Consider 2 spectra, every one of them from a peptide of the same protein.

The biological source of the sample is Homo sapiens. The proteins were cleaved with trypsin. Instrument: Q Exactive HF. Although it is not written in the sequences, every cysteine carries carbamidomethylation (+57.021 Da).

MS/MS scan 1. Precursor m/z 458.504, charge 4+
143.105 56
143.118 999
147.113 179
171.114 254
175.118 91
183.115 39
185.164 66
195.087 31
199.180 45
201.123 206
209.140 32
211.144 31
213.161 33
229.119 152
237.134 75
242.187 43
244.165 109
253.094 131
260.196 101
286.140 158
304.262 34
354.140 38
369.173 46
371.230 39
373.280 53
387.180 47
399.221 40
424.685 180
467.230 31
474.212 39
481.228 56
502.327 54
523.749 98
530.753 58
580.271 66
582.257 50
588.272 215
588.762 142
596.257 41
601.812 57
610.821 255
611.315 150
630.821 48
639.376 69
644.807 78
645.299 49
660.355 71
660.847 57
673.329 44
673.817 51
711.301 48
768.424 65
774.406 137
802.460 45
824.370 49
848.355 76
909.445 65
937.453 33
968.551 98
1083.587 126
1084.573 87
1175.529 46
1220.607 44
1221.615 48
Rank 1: IGIDLVHDTVEHELIK (99%)
Fragment matches:
| m/z | ion |
|---|---|
| 143.12 | a2+ |
| 147.11 | y1+ |
| 171.11 | b2+ |
| 185.16 | internal-LV-CO |
| 201.12 | internal-TV |
| 209.14 | internal-VH-CO |
| 213.16 | internal-LV |
| 229.12 | internal-ID |
| 237.13 | internal-VH |
| 242.19 | y2-H2O+ |
| 253.09 | internal-HD |
| 260.20 | y2+ |
| 286.14 | internal-GID |
| 354.14 | internal-HDT |
| 371.23 | a4+ |
| 373.28 | y3+ |
| 399.22 | b4+ |
| 502.33 | y4+ |
| 601.81 | y10-H2O++ |
| 610.82 | y10++ |
| 639.38 | y5+ |
| 660.36 | y11++ |
| 768.42 | y6+ |
| 774.41 | y13++ |
| 968.55 | y8+ |
| 1083.59 | y9+ |
| 1220.61 | y10+ |
| 1221.62 | y10+ isotope |

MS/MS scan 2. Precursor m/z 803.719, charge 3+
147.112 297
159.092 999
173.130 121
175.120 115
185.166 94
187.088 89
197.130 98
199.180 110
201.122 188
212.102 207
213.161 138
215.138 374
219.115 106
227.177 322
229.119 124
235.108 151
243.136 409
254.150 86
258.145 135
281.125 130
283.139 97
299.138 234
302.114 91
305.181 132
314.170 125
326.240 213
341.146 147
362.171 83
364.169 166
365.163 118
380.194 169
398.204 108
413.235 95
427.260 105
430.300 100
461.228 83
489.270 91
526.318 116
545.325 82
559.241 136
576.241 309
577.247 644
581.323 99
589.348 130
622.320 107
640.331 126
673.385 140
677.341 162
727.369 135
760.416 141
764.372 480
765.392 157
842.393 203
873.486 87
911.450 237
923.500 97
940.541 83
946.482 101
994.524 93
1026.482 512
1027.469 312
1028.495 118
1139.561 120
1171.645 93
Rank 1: IEPNSVSLEDWLDFSSTNVEK (99%)
Fragment matches:
| m/z | ion |
|---|---|
| 147.11 | y1+ |
| 159.09 | W immonium |
| 215.14 | a2+ |
| 243.14 | b2+ |
| 258.15 | y2-H2O+ |
| 281.13 | internal-PNS-H2O |
| 299.14 | internal-PNS |
| 341.15 | internal-EPN |
| 398.20 | internal-PNSV |
| 489.27 | y4+ |
| 622.32 | b6-H2O+ |
| 640.33 | b6+ |
| 677.34 | y6+ |
| 727.37 | b7+ |
| 764.37 | y7+ |
| 911.45 | y8+ |
| 1026.48 | y9+ |
| 1139.56 | y10+ |

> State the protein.
Tektin-1 (TEKT1, Q969V4).

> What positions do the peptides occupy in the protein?
IGIDLVHDTVEHELIK (123-138), IEPNSVSLEDWLDFSSTNVEK (207-227).

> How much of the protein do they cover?
A total of 37 of 418 residues (9%).